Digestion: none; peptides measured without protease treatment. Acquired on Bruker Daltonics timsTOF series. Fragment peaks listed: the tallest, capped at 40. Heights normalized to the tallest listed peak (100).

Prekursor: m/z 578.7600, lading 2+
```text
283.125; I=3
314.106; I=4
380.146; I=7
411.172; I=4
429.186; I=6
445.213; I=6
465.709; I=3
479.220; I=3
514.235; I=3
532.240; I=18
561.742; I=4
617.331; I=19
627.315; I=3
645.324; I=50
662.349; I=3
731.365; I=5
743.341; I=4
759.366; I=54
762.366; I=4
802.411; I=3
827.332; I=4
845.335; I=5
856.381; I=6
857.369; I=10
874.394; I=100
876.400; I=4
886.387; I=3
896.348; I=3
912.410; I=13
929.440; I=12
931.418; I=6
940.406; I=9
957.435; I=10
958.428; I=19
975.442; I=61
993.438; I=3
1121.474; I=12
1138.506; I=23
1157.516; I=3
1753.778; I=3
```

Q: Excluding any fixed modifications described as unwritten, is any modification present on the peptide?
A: No, none to report.

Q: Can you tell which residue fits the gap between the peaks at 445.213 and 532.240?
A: The gap equals 87.027 and corresponds to serine (S), which has a residue mass of 87.032.

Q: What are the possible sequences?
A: GSRGSSLNDTY
P(correct): 99%

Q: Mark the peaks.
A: 874.39 (b9) | 975.44 (b10) | 759.37 (b8) | 645.32 (b7) | 958.43 (b10-NH3) | 617.33 (a7) | 532.24 (b6) | 957.44 (b10-H2O) | 857.37 (b9-NH3) | 380.15 (y3-H2O) | 429.19 (b9-NH3^2+) | 445.21 (b5) | 731.37 (a8) | 479.22 (b10-H2O^2+) | 283.13 (y2) | 514.24 (b6-H2O) | 627.32 (b7-H2O)

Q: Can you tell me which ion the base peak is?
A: The peak at m/z 874.394 comes from b9, that is, the first 9 residues (GSRGSSLND), charge 1+.

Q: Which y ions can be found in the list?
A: y2.

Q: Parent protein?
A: E3 ubiquitin-protein ligase MARCHF7 (MARCHF7, Q9H992), residues 27 to 37.